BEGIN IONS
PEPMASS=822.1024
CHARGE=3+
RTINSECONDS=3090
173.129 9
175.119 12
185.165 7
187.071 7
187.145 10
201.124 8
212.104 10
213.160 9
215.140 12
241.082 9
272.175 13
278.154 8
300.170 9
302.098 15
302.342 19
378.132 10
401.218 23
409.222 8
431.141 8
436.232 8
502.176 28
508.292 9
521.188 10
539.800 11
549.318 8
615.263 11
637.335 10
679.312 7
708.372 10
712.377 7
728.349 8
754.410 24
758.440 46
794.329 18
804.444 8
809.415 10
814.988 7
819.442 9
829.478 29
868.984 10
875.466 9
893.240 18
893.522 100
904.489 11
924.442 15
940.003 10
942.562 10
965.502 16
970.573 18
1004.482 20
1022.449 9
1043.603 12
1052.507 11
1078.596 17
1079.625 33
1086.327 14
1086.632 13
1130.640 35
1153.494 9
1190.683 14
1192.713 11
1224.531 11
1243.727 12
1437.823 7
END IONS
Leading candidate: DGEEAILVEAGSTISVPHTLNALK
Confidence: 90%
Modifications: none | Elemental formula: C107H178N28O38 | Error: -0.1 ppm | Explained intensity: 27% | Bond coverage: 10 of 23 | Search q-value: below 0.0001 | Precursor neutral mass: 2463.285 Da
Peak identities:
302.098	b3
431.141	b4
502.176	b5
615.263	b6
728.349	b7
809.415	b8-18
819.442	y16^2
868.984	y17^2
893.522	y8
1079.625	y10
1192.713	y11
1437.823	y14

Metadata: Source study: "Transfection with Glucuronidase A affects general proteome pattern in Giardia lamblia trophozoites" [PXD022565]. The sample originates from Giardia duodenalis assemblage B. Peptides were produced with trypsin as the protease. Fragmentation: HCD; instrument: Q Exactive HF.